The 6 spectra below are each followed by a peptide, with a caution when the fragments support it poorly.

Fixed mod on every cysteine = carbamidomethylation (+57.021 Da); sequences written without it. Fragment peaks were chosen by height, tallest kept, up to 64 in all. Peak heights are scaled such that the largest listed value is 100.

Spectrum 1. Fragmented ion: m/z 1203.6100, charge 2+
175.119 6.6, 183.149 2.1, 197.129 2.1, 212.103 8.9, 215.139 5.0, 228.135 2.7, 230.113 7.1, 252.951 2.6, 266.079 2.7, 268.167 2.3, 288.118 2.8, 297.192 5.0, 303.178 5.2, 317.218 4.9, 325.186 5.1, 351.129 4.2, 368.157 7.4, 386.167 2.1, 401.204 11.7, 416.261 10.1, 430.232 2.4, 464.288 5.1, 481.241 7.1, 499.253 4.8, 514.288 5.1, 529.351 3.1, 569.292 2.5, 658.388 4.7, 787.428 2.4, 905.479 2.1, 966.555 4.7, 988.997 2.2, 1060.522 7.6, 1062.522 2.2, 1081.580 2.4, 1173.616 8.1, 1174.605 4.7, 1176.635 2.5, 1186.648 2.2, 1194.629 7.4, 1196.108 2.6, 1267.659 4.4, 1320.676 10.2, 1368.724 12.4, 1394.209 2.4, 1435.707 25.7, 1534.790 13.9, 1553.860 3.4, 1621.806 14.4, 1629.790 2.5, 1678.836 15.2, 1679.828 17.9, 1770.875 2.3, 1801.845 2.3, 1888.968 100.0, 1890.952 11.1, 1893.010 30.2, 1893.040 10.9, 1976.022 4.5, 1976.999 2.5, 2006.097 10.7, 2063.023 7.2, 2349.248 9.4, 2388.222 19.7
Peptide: unassigned
Precursor neutral mass: 2405.205 Da

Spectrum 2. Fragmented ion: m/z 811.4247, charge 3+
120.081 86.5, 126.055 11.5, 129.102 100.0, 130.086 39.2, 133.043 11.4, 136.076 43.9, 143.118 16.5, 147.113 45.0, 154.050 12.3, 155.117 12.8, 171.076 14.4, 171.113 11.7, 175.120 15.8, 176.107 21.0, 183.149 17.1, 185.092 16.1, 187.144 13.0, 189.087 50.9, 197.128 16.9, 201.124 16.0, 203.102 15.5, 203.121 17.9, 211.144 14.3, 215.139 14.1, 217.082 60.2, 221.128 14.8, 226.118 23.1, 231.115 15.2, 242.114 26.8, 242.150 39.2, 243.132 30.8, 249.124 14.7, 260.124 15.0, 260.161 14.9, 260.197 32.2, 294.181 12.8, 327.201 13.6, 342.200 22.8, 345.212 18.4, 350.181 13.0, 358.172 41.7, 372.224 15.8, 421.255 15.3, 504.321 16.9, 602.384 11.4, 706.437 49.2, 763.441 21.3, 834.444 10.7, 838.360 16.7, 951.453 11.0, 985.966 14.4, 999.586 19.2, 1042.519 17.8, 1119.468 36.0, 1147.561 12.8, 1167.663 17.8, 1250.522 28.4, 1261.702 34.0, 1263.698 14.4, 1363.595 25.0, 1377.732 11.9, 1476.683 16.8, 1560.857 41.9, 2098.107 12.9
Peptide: unidentified
Precursor neutral mass: 2431.252 Da

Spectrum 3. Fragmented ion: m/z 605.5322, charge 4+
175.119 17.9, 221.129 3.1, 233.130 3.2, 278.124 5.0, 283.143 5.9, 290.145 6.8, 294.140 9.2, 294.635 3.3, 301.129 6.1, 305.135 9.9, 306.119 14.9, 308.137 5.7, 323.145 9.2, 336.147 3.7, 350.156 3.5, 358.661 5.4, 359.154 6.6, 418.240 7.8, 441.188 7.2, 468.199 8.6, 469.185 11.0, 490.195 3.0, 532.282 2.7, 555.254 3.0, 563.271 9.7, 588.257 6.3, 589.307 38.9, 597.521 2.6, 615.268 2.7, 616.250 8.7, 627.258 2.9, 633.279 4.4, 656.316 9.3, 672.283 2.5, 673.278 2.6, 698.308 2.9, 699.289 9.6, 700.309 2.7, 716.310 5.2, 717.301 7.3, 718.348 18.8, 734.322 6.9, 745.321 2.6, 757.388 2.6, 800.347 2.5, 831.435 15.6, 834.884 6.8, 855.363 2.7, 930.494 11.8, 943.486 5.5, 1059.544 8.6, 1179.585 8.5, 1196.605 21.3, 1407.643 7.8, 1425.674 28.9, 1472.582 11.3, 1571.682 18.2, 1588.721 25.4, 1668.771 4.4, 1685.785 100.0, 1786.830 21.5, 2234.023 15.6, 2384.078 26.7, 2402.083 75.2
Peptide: QGHYFTPYNDHEVLEGNKDR
Match confidence: 0.99
Mods: none | Precursor neutral mass: 2418.100 Da
Annotation:
y1: 175.12
y2: 290.15
y3: 418.24
y4: 532.28
y5: 589.31
y6: 718.35
y7: 831.44
y8: 930.49
y9: 1059.54
y10: 1196.61
y11(2+): 656.32
y12: 1425.67
y13: 1588.72
y14: 1685.79
y15: 1786.83
y18: 2234.02
b3: 323.15
b5: 633.28
b6: 734.32
b12(2+): 745.32
y10-NH3: 1179.59
y12-H2O: 1407.64
y14-NH3: 1668.77
y14-NH3(2+): 834.88
b3-H2O: 305.14
b3-NH3: 306.12
b4-H2O: 468.20
b4-NH3: 469.19
b5-H2O: 615.27
b5-NH3: 616.25
b5-H2O(2+): 308.14
b6-H2O: 716.31
b6-NH3: 717.30
b6-H2O(2+): 358.66
b6-NH3(2+): 359.15
b11-NH3(2+): 672.28
b12-NH3: 1472.58
int. HY: 301.13
int. PYND: 490.20

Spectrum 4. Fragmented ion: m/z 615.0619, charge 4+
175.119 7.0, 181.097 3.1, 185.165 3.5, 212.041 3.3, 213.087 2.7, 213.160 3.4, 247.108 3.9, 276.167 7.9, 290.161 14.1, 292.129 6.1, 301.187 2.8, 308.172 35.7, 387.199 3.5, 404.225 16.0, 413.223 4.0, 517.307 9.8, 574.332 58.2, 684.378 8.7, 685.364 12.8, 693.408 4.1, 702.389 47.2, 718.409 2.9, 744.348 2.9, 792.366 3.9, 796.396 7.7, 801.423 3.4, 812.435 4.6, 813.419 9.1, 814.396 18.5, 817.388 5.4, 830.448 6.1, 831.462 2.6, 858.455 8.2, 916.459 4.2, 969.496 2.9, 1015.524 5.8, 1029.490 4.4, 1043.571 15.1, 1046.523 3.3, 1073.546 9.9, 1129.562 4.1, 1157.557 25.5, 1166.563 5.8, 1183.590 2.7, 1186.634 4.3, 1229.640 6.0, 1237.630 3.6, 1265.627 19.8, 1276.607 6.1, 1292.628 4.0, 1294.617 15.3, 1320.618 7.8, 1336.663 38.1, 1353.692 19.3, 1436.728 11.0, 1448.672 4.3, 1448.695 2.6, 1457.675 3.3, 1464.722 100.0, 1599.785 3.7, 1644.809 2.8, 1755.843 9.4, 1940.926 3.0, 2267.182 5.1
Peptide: AVHPEEELRGFAQYQQGIQTR
Match confidence: 0.99
Mods: none | Precursor neutral mass: 2456.218 Da
Annotation:
y1: 175.12
y2: 276.17
y3: 404.23
y4: 517.31
y5: 574.33
y6: 702.39
y7: 830.45
b3: 308.17
b11: 1265.63
b12: 1336.66
b13: 1464.72
b14(2+): 814.40
b15: 1755.84
b17: 1940.93
y3-NH3: 387.20
y6-H2O: 684.38
y6-NH3: 685.36
y7-H2O: 812.44
y7-NH3: 813.42
b3-H2O: 290.16
a11: 1237.63
a13: 1436.73
int. QY: 292.13

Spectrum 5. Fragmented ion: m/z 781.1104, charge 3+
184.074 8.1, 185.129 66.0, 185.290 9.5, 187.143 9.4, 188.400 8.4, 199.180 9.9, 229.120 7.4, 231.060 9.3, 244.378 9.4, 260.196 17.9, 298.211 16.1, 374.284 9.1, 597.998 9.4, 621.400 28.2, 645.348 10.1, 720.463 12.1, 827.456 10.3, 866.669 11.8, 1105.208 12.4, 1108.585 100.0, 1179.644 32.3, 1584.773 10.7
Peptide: no confident match
Precursor neutral mass: 2340.309 Da

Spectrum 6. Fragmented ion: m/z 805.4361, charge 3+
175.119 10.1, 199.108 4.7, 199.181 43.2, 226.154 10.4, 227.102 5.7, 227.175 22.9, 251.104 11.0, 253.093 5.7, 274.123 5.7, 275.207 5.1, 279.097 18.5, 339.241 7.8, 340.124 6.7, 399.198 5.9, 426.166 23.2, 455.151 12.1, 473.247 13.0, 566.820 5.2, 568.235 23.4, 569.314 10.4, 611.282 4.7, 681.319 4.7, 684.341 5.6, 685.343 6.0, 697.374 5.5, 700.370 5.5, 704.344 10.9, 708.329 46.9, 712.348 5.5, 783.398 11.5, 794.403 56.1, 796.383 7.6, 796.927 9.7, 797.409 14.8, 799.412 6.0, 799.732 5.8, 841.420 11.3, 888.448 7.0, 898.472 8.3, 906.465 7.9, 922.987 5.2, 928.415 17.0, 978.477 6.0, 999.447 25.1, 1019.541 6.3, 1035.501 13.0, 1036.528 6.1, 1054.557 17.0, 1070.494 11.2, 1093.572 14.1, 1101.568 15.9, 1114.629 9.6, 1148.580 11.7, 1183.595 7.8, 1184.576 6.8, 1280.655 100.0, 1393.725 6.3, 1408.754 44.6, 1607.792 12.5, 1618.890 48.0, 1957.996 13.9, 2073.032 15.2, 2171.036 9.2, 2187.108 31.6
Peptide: unidentified
Precursor neutral mass: 2413.286 Da

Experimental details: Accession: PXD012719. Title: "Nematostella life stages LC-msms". The sample was taken from Nematostella vectensis. Proteolysis: trypsin. Instrument of acquisition: Q Exactive. Multiply charged fragments may be listed at their singly charged m/z, since the data were charge-deconvoluted.